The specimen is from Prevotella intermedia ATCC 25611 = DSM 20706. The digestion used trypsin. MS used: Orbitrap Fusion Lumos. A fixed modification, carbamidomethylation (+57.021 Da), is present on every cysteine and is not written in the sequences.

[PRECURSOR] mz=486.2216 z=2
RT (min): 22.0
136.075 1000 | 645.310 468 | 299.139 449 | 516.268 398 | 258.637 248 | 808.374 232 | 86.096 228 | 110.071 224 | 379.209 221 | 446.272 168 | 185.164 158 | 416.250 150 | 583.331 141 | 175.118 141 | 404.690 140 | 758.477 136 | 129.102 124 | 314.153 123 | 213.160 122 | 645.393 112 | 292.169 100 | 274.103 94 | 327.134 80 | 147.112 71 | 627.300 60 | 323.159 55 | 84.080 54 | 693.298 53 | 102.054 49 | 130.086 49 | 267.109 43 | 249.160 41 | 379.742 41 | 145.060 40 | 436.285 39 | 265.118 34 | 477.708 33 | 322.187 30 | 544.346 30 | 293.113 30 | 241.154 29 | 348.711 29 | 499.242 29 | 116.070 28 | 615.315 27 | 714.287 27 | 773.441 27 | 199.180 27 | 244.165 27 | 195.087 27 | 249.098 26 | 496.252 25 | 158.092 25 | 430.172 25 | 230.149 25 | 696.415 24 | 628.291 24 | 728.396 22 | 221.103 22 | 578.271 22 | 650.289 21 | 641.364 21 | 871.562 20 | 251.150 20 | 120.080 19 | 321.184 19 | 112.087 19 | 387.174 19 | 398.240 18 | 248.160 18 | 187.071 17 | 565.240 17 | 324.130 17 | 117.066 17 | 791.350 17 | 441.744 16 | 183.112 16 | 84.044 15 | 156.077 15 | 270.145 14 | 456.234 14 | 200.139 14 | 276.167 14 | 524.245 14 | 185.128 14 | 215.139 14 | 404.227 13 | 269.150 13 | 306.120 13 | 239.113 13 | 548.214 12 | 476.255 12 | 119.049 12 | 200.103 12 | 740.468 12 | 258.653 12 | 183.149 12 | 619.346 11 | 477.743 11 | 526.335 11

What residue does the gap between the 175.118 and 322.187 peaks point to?
The step is 147.069; phenylalanine (F) has residue mass 147.068 and matches it.

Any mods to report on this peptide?
Nope.

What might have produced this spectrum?
YYEHGFR (confidence 99%)

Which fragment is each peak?
175.118 is y1 +R, 322.187 is y2 +F, 379.209 is y3 +G, 516.268 is y4 +H, 258.637 is y4++, 645.310 is y5 +E, 323.159 is y5++, 808.374 is y6 +Y, 404.690 is y6++, 327.134 is b2 +YY, 158.092 is y1-NH3, 499.242 is y4-NH3, 627.300 is y5-H2O, 314.153 is y5-H2O++, 791.350 is y6-NH3, 299.139 is a2, 477.708 is precursor-NH3++, 195.087 is int(HG), 239.113 is int(EH-CO), 249.098 is int(EH-H2O), 265.118 is int(YE-CO), 267.109 is int(EH), 293.113 is int(YE), 306.120 is int(EHG-H2O), 324.130 is int(EHG), 430.172 is int(YEH), 84.044 is imm E-H2O, 102.054 is imm E, 110.071 is imm H, 112.087 is imm R-NH3, 120.080 is imm F, 136.075 is imm Y

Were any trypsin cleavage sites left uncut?
No missed sites.

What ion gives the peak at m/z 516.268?
Peak m/z 516.268 -> y4: the last 4 residues (HGFR), charge 1+.

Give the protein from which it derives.
Outer membrane protein assembly factor BamA (CTI18_02300, A0A2G8I9N9), residues 260 to 266; it is shared, with other genes numbering 12.